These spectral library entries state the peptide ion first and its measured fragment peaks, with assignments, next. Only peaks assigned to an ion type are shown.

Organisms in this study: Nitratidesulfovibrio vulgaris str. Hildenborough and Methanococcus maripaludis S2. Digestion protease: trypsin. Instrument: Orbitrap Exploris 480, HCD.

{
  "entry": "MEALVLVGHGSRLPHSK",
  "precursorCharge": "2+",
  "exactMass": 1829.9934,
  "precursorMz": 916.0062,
  "moz": [1075.577,1287.732,1174.647,332.128,445.212,544.280,468.257,881.497,1018.555,785.963,657.366,1363.753,799.438,644.368,1386.802,417.220,693.900,516.287,261.092,587.823,413.238,750.448,1250.669,950.517,581.341,1335.759,629.368,129.102,756.431,538.292,284.196,824.475],
  "y": [1000,483,477,397,351,342,316,295,278,263,260,231,214,199,181,125,117,112,97,95,89,86,81,77,72,69,64,64,56,54,53,52],
  "ann": ["y10","y12","y11","b3","b4","b5","y4","y8","y9","y15^2+","b6","b13","b15^2+","y12^2+","y13","a4","y13^2+","a5","b2","y11^2+","internal-EALV","y14^2+","b12","b9","y5","a13","a6","y1-18","b7","y10^2+","internal-ALV","y7"]
}
Probability correct: 0.99

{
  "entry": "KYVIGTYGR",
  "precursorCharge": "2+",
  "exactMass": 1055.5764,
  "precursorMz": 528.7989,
  "moz": [765.430,666.361,928.493,553.274,175.120,136.076,272.172,391.237,292.167,101.108],
  "y": [1000,807,745,611,575,322,223,129,118,93],
  "ann": ["y7","y6","y8","y5","y1","imm(Y)","b5-18^2+","b3","b2","a1"]
}
Probability correct: 0.99

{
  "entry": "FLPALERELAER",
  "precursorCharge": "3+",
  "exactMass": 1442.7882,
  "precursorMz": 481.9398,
  "moz": [592.328,395.221,543.801,120.081,233.166,508.282,175.120,583.815,261.161,141.103,169.098,387.220,451.741,998.534,158.093,1069.573,583.325,648.865,488.282,617.330,885.452,375.200],
  "y": [1000,283,271,248,228,123,89,61,40,35,35,24,21,19,19,18,16,16,15,13,12,12],
  "ann": ["y10^2+","y10^3+","y9^2+","imm(F)","a2","y8^2+","y1","y10-17^2+","b2","internal-PA-28","internal-PA","y6^2+","y7^2+","y8-17","y1-17","y9-17","y10-18^2+","y11^2+","y4","y5","y7-17","y3"]
}
Probability correct: 0.99

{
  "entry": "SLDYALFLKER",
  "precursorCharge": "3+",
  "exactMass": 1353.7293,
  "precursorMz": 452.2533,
  "moz": [173.129,692.412,251.104,577.816,805.497,876.534,350.136,279.099,545.343,438.770,520.303,201.124,432.258,403.252,136.076,346.710,463.221,175.120,235.109,120.081,157.134,304.163,316.151,207.113,233.166,185.129,675.386,261.161,634.355,568.812,229.119,788.475,348.194,528.315,859.508,1039.601,332.197,392.183],
  "y": [1000,532,369,336,308,287,280,269,236,168,156,144,130,115,73,69,58,57,52,47,36,36,34,28,25,24,21,20,20,20,18,14,12,12,12,11,11,11],
  "ann": ["a2","y5","internal-DY-28","y9^2+","y6","y7","internal-DYA","internal-DY","y4","y7^2+","y8^2+","b2","y3","y6^2+","imm(Y)","y5^2+","internal-LDYA","y1","internal-YA","imm(F)","internal-AL-28","y2","b3","internal-YA-28","internal-LF-28","internal-AL","y5-17","internal-LF","y10^2+","y9-18^2+","internal-LD","y6-17","internal-YAL","y4-17","y7-17","y8","internal-ALF","internal-LDY"]
}
Probability correct: 0.99

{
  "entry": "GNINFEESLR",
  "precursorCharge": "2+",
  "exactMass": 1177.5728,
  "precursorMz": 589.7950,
  "moz": [894.434,780.391,172.072,633.321,504.277,877.407,1007.518,175.119,375.237,228.135,155.046,285.158,200.140,382.170,120.081,257.161,268.131,615.312,762.386,288.204,876.422,262.119,102.055,529.241,990.498,234.125],
  "y": [1000,680,484,482,328,169,155,153,131,110,90,85,72,69,69,68,61,50,39,33,30,29,27,26,25,25],
  "ann": ["y7","y6","b2","y5","y4","y7-17","y8","y1","y3","internal-NI","b2-17","b3","internal-NI-28","b4-17","imm(F)","a3","b3-17","y5-18","y6-18","y2","y7-18","internal-NF","imm(E)","b5-17","y8-17","internal-NF-28"]
}
Probability correct: 0.99